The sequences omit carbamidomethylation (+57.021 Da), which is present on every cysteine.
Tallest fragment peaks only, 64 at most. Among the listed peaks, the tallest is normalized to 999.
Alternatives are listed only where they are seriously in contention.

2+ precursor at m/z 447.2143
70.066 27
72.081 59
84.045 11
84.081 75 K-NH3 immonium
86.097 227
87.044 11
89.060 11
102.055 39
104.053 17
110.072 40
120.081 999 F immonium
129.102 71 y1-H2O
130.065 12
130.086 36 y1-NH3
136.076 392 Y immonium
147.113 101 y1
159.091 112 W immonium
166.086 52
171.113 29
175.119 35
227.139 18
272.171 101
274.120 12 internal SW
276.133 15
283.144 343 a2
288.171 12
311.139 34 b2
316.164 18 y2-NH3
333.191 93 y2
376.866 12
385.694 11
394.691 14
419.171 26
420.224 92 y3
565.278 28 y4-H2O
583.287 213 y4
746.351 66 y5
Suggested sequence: FYYSWK
ID confidence: secure
Modified residues: none; Bond coverage: 5 of 5; Neutral mass: 892.414 Da

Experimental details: organism=Homo sapiens. The peptides come from proteins digested with trypsin. The data were collected using HCD fragmentation.